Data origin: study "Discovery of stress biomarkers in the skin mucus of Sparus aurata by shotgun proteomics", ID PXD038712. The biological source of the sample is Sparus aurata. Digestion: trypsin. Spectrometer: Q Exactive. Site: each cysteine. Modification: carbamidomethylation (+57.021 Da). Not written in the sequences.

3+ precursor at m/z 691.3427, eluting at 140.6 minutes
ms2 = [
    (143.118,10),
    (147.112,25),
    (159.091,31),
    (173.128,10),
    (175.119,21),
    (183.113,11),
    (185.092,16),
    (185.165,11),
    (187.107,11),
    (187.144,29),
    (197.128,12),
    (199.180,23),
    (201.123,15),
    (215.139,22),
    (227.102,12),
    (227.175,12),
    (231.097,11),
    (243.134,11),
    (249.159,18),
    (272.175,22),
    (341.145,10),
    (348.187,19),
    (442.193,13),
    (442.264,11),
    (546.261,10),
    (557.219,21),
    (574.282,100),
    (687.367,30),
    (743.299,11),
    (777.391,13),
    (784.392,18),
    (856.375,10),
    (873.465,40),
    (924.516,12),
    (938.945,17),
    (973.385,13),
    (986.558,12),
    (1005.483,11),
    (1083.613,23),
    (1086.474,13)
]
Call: ETPSQEDWLISVLPENSK (90%)
Modified residues: none
Elemental formula: C91H142N22O33
Precursor mass error: -2.3 ppm
Matched intensity: 47%
Backbone bonds with an ion: 8 of 17
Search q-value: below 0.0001
Residues whose order the peaks leave open: E1-T2, P3-W8, S11-V12, P14-E15, N16-S17
Marked peaks: 147.112 is y(1), 159.091 is imm W, 231.097 is b(2), 341.145 is int PEN, 348.187 is y(3), 442.193 is int PSQE, 557.219 is int PSQED, 574.282 is y(5), 687.367 is y(6), 743.299 is int PSQEDW, 873.465 is y(8), 973.385 is b(8), 986.558 is y(9), 1086.474 is b(9)